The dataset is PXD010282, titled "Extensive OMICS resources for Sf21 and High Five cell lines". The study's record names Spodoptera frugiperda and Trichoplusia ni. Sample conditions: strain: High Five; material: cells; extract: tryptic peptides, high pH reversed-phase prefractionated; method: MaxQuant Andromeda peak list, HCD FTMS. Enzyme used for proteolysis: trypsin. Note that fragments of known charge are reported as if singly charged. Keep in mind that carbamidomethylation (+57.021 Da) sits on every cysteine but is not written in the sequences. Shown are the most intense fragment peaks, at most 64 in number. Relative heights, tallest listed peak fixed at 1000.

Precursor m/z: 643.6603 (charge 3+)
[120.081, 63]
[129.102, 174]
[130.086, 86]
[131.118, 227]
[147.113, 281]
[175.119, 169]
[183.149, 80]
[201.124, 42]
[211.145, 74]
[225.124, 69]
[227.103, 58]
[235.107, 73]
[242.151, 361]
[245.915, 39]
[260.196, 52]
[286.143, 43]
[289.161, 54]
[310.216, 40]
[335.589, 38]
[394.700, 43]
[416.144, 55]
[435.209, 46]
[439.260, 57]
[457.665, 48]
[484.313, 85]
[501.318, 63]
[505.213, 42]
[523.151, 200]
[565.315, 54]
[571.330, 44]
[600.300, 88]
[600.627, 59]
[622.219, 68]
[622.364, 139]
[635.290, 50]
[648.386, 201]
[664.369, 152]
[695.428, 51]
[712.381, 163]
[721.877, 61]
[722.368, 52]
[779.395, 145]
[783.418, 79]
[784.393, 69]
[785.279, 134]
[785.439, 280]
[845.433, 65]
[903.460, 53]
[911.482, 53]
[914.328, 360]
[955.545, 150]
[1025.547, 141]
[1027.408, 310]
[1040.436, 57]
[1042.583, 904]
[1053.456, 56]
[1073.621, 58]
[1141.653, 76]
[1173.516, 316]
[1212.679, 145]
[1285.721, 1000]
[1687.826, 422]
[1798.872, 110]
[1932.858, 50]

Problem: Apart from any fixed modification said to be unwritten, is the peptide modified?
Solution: No, none to report.

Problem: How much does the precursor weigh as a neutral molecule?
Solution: Result 1927.959 Da; calc: (m/z − 1.00728) × 3.

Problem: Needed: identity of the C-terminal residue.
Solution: R = arginine.

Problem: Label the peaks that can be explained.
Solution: 175.119: y1; 289.161: y2; 501.318: y4; 648.386: y5; 785.439: y6; 955.545: y8; 1042.583: y9; 1141.653: y10; 571.330: y10 2+; 1212.679: y11; 664.369: y12 2+; 721.877: y13 2+; 1687.826: y15; 242.151: b2; 1025.547: y9-NH3; 1798.872: y16-NH3; 225.124: b2-NH3; 416.144: int. NDDA; 120.081: imm. F

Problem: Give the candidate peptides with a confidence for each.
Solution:
1. LQMNDDAVSGIHFIVNR (0.99)

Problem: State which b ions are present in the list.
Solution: b2.

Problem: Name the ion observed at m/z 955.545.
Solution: For m/z 955.545, the assignment is y8: the last 8 residues (GIHFIVNR), charge 1+.

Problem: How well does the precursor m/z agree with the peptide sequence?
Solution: Calculated m/z 643.6598 implies an error of +0.8 ppm.

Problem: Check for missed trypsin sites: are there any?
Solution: None were missed.